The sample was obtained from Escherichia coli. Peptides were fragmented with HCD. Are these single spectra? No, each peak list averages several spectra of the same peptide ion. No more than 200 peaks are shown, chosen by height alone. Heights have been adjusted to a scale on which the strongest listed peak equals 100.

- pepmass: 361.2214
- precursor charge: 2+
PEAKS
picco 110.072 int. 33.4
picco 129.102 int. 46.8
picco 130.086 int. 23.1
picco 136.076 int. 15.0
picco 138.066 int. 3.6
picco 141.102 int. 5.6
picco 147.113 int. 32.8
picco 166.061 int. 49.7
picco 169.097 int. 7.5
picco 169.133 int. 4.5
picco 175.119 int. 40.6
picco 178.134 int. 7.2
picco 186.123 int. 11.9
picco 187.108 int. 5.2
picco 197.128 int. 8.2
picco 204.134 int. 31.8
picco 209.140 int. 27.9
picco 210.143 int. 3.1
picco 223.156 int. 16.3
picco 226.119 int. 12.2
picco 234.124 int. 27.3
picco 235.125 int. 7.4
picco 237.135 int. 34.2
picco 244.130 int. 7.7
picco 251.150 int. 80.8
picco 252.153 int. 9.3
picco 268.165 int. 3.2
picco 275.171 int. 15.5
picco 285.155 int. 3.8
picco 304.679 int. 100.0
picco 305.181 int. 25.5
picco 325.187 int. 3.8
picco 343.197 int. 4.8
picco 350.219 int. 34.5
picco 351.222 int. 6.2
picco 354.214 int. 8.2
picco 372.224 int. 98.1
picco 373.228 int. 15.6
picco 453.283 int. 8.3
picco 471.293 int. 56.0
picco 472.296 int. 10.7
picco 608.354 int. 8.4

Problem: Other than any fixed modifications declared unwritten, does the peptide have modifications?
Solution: Negative.

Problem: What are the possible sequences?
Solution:
1. IHVPAGK	99%

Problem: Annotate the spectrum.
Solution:
147.113,y1
204.134,y2
275.171,y3
372.224,y4
471.293,y5
608.354,y6
304.679,y6(2+)
251.150,b2
350.219,b3
129.102,y1-18
130.086,y1-17
186.123,y2-18
187.108,y2-17
354.214,y4-18
223.156,a2
141.102,int PA-28
169.097,int PA
169.133,int VP-28
197.128,int VP
209.140,int HV-28
226.119,int PAG
237.135,int HV
268.165,int VPA
325.187,int VPAG
110.072,immonium H
210.143,int HV-28 iso1
252.153,b2 iso1
305.181,y6(2+) iso1
351.222,b3 iso1
373.228,y4 iso1
472.296,y5 iso1

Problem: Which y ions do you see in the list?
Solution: y1, y2, y3, y4, y5 and y6.

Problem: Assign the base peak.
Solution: The peak at m/z 304.679 comes from y6(2+), that is, the last 6 residues (HVPAGK), charge 2+.

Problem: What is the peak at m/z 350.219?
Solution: At m/z 350.219: b3, corresponding to the first 3 residues (IHV), charge 1+.